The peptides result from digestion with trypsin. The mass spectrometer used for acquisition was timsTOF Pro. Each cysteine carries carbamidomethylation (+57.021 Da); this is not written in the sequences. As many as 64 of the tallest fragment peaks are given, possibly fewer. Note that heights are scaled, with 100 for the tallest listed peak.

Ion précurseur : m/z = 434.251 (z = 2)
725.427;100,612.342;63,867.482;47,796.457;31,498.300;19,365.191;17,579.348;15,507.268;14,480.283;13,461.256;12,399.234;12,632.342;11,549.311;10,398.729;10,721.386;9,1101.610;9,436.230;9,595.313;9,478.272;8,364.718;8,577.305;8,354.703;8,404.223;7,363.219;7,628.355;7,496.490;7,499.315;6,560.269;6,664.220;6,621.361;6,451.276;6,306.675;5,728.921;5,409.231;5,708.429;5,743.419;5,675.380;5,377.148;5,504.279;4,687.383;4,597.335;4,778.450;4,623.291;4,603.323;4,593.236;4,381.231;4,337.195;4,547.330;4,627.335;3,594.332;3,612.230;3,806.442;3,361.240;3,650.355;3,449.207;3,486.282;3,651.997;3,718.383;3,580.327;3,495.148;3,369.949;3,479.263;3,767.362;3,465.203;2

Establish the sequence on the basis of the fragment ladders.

Precursor record: m/z 434.251 | charge 2+ | neutral mass 866.487 Da.

Reading the y ions from the C-terminus, with water plus a proton (19.018) as the start:
y? 361.240: +342.222 = a stretch of undetermined residues
y? 498.300: +137.060 = H
y? 612.342: +114.042 = N
y? 725.427: +113.085 = L/I
y? 796.457: +71.030 = A
From the last y ion to the intact peptide (MH+): 71.04 = A

Series: b; read from: N-terminus; start: a proton (1.007):
b? 507.268: +506.261 = a stretch of undetermined residues
b? 721.386: +214.118 = a gap that could be L/I + T
Subtracting water and the last b ion from MH+: 128.10 = K

Combined: AALNH{214.118}K. These steps give only the mass of each gap. I and L are not distinguished.

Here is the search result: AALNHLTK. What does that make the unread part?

214.118 = LT (calculated 214.132)
The peptide's calculated mass is 866.497 Da.

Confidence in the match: confident
Labelled peaks:
y5^2+ 306.675
y6-NH3^2+ 354.703
y3 361.240
y6^2+ 363.219
internal-LNH 365.191
y7^2+ 398.729
internal-ALNH 436.230
internal-LNHL 478.272
y4-H2O 480.283
y4 498.300
b5 507.268
y5-H2O 594.332
y5-NH3 595.313
b6-NH3 603.323
y5 612.342
b7 721.386
y6 725.427
y7-H2O 778.450
y7 796.457